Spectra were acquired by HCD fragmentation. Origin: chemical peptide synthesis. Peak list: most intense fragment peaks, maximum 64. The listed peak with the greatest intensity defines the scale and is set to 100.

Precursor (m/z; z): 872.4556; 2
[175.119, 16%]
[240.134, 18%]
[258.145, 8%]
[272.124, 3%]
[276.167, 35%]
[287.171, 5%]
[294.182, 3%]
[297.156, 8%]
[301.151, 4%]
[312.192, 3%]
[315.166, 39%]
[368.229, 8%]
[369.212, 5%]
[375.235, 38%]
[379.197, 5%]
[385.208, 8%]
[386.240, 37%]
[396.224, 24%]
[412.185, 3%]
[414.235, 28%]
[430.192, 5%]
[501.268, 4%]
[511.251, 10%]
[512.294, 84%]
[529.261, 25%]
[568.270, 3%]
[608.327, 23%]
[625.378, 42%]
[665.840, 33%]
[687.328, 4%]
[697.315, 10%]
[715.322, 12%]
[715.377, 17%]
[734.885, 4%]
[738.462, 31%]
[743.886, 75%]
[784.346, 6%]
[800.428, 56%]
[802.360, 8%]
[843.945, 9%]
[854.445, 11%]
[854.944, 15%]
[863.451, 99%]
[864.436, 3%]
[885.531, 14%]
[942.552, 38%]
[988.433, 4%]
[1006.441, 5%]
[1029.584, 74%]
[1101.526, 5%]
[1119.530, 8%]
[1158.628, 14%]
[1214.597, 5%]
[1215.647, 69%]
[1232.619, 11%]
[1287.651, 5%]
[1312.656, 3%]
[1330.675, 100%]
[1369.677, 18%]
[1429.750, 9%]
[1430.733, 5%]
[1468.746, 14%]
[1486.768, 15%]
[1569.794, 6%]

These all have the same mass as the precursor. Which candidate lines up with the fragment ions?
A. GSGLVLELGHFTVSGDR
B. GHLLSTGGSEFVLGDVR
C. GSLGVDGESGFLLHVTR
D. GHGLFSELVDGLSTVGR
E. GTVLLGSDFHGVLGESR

Answer: C
Tally of matched b and y ions: 10 for A, 3 for B, 32 for C, 4 for D and 8 for E.

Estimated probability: 0.99
Peak labels: y1+ at 175.12, y2+ at 276.17, y3+ at 375.24, y4+ at 512.29, y5+ at 625.38, y6+ at 738.46, y7+ at 885.53, y8+ at 942.55, y9+ at 1029.58, y10+ at 1158.63, y11+ at 1215.65, y11++ at 608.33, y12+ at 1330.68, y12++ at 665.84, y13+ at 1429.75, y13++ at 715.38, y14+ at 1486.77, y14++ at 743.89, y15++ at 800.43, y16++ at 843.95, b3+ at 258.15, b4+ at 315.17, b5+ at 414.24, b6+ at 529.26, b8+ at 715.32, b9+ at 802.36, b11+ at 1006.44, b12+ at 1119.53, b13+ at 1232.62, b14+ at 1369.68, b15+ at 1468.75, b16+ at 1569.79, y12-H2O+ at 1312.66, b3-H2O+ at 240.13, b4-H2O+ at 297.16, b5-H2O+ at 396.22, b6-H2O+ at 511.25, b7-H2O+ at 568.27, b8-H2O+ at 697.32, b9-H2O+ at 784.35, b11-H2O+ at 988.43, b12-H2O+ at 1101.53, b13-H2O+ at 1214.60, a4+ at 287.17, a5+ at 386.24, a6+ at 501.27, a8+ at 687.33, parent-H2O++ at 863.45, internal-GVD at 272.12, internal-LGVD at 385.21